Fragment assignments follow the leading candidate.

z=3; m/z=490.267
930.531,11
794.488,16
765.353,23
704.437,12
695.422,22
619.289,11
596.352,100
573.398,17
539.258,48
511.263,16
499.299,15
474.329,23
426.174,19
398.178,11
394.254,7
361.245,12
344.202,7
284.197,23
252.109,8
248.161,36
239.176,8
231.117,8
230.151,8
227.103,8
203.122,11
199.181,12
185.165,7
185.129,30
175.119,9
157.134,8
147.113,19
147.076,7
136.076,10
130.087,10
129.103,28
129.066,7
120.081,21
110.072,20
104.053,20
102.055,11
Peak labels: y1 (147.11); y2 (248.16); y3 (361.25); y4 (474.33); y5 (573.40); y6 (704.44); y8 (930.53); b4 (426.17); b5 (539.26); b7 (765.35); y1-H2O (129.10); y1-NH3 (130.09); y2-H2O (230.15); b6-NH3 (619.29); a2 (147.08); a4 (398.18); a5 (511.26); internal MV-CO (203.12); internal PE (227.10); internal MV (231.12); internal NH (252.11); internal MVL (344.20); imm E (102.06); imm M (104.05); imm H (110.07)
Peptide candidates:
1. SSNHLPEMVLITK | 0.99
Modified residues: none
Monoisotopic mass: 1467.7755 Da
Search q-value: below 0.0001
Protein match: Leucine-rich repeat flightless-interacting protein 2 (A0A5K4F4D7)
Organism: Schistosoma mansoni
Observed mass: 1467.779 Da

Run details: The sample was sourced from Schistosoma mansoni. Recorded for this sample: material: esophageal fragment; time: adult, 45 days after mouse infection. The proteins had been digested by trypsin.